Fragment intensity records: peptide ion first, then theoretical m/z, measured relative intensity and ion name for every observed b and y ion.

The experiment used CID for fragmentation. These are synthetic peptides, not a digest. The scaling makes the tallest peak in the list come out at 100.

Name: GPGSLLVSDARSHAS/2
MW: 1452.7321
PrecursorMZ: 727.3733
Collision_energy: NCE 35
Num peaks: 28
299.135 2 b(4)
314.146 2 y(3)
401.178 3 y(4)
412.219 4 b(5)
465.225 1 y(9)++
521.767 1 y(10)++
525.303 7 b(6)
527.288 3 b(11)++
557.279 6 y(5)
578.309 6 y(11)++
621.826 5 y(12)++
624.372 12 b(7)
628.316 36 y(6)
639.333 31 b(13)++
650.336 5 y(13)++
674.852 100 b(14)++
698.863 8 y(14)++
711.404 3 b(8)
743.343 13 y(7)
826.430 11 b(9)
830.375 66 y(8)
897.468 1 b(10)
929.444 53 y(9)
1042.528 32 y(10)
1053.569 10 b(11)
1140.601 4 b(12)
1155.612 5 y(11)
1299.665 2 y(13)

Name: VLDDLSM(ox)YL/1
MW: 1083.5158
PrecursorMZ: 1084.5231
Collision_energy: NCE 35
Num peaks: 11
442.201 8 y(3)
443.214 7 b(4)
529.233 23 y(4)
556.298 10 b(5)
642.317 10 y(5)
643.330 9 b(6)
757.344 8 y(6)
790.365 66 b(7)
872.371 16 y(7)
953.428 100 b(8)
985.455 3 y(8)

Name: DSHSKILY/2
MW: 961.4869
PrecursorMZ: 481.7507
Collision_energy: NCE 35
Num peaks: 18
182.081 26 y(1)
203.066 1 b(2)
278.130 1 b(5)++
295.165 16 y(2)
312.192 2 y(5)++
334.672 4 b(6)++
340.125 8 b(3)
380.721 100 y(6)++
391.214 60 b(7)++
408.249 2 y(3)
424.237 33 y(7)++
427.157 6 b(4)
536.344 5 y(4)
555.252 9 b(5)
623.376 26 y(5)
668.336 21 b(6)
760.435 4 y(6)
781.420 40 b(7)

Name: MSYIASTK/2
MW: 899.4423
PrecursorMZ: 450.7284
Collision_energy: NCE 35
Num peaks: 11
219.080 31 b(2)
248.160 1 y(2)
335.193 19 y(3)
341.692 7 y(6)++
382.143 7 b(3)
406.230 21 y(4)
495.227 7 b(4)
519.314 25 y(5)
566.264 3 b(5)
682.377 100 y(6)
769.409 76 y(7)

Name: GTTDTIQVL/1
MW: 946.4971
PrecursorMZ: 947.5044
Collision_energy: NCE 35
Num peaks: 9
359.229 3 y(3)
375.151 1 b(4)
472.313 1 y(4)
476.199 2 b(5)
589.283 19 b(6)
688.388 2 y(6)
717.341 14 b(7)
789.435 1 y(7)
816.410 100 b(8)

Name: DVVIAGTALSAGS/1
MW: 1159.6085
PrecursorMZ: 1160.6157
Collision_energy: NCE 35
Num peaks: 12
498.292 3 b(5)
606.309 2 y(7)
656.361 6 b(7)
663.331 5 y(8)
727.398 28 b(8)
734.368 6 y(9)
840.483 84 b(9)
847.452 5 y(10)
927.515 47 b(10)
946.520 2 y(11)
998.552 41 b(11)
1055.573 100 b(12)

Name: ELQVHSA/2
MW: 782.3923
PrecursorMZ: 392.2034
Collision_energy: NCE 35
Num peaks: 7
177.087 12 y(2)
243.134 12 b(2)
271.140 65 y(5)++
314.146 100 y(3)
347.680 18 b(6)++
413.214 82 y(4)
541.273 24 y(5)

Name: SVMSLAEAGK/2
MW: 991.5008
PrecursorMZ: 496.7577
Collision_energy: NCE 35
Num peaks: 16
187.108 24 b(2)
204.134 3 y(2)
275.171 5 y(3)
318.148 7 b(3)
404.214 41 y(4)
405.180 7 b(4)
453.242 2 y(9)++
475.251 29 y(5)
518.264 8 b(5)
588.335 9 y(6)
589.301 8 b(6)
675.367 31 y(7)
718.344 4 b(7)
789.381 4 b(8)
806.408 100 y(8)
846.403 3 b(9)

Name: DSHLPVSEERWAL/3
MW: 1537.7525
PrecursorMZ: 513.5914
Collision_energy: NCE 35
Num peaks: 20
203.139 2 y(2)
325.169 5 b(6)++
368.685 5 b(7)++
389.218 3 y(3)
402.206 3 y(6)++
433.206 10 b(8)++
445.722 10 y(7)++
453.209 2 b(4)
495.256 15 y(8)++
497.727 8 b(9)++
545.319 5 y(4)
550.262 1 b(5)
575.778 7 b(10)++
649.330 12 b(6)
668.818 30 b(11)++
674.362 9 y(5)
704.336 100 b(12)++
736.362 5 b(7)
803.405 3 y(6)
890.437 3 y(7)

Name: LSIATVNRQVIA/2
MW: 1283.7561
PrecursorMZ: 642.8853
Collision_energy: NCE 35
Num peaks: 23
203.139 9 y(2)
302.207 2 y(3)
314.207 1 b(3)
385.245 3 b(4)
428.256 1 b(8)++
430.266 2 y(4)
450.767 2 y(8)++
486.292 4 b(5)
492.285 20 b(9)++
541.819 100 b(10)++
542.827 64 y(10)++
585.361 20 b(6)
586.367 9 y(5)
598.362 67 b(11)++
699.404 3 b(7)
700.410 16 y(6)
799.478 8 y(7)
855.505 8 b(8)
900.526 11 y(8)
971.563 7 y(9)
983.563 12 b(9)
1082.632 68 b(10)
1084.647 3 y(10)

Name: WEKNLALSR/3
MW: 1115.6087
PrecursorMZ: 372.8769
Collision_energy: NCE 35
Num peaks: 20
131.579 14 y(2)++
175.119 76 y(1)
188.121 33 y(3)++
223.640 24 y(4)++
262.151 100 y(2)
280.182 10 y(5)++
316.129 14 b(2)
336.179 67 b(5)++
337.203 14 y(6)++
375.235 71 y(3)
401.251 48 y(7)++
428.240 33 b(7)++
446.272 100 y(4)
465.772 86 y(8)++
471.756 10 b(8)++
558.267 14 b(4)
559.356 10 y(5)
671.351 29 b(5)
673.399 10 y(6)
742.388 24 b(6)